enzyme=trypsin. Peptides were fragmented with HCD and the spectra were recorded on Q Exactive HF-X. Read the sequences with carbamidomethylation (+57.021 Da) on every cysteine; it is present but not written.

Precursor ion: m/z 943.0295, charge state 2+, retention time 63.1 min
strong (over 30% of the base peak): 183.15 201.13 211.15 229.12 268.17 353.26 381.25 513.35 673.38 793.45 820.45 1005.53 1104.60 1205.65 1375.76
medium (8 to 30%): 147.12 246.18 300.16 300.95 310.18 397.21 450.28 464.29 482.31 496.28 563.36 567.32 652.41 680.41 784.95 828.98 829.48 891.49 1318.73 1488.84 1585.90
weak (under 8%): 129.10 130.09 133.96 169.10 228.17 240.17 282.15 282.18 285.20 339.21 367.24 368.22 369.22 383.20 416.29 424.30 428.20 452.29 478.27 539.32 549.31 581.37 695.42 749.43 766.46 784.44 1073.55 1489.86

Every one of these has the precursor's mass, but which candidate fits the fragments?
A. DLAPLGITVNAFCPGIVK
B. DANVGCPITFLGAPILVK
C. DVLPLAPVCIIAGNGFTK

The answer is A.

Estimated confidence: 99%
Identified fragments: 129.10 -> y1-H2O, 130.09 -> y1-NH3, 147.12 -> y1, 169.10 -> int(AP), 183.15 -> int(PL-CO), 201.13 -> a2, 211.15 -> int(PL), 228.17 -> y2-H2O, 229.12 -> b2, 246.18 -> y2, 268.17 -> int(PLG), 282.15 -> b3-H2O, 282.18 -> int(LAP), 300.16 -> b3, 339.21 -> int(APLG), 367.24 -> int(PGIV), 369.22 -> a4, 381.25 -> int(PLGI), 397.21 -> b4, 416.29 -> y4, 428.20 -> int(CPGI), 482.31 -> int(PLGIT), 513.35 -> y5, 539.32 -> a6, 549.31 -> b6-H2O, 567.32 -> b6, 581.37 -> int(PLGITV), 652.41 -> a7, 673.38 -> y6, 680.41 -> b7, 784.44 -> y15-H2O^2+, 784.95 -> y15-NH3^2+, 793.45 -> y15^2+, 820.45 -> y7, 828.98 -> y16^2+, 829.48 -> y16^2+ isotope, 891.49 -> y8, 1005.53 -> y9, 1104.60 -> y10, 1205.65 -> y11, 1318.73 -> y12, 1375.76 -> y13, 1488.84 -> y14, 1585.90 -> y15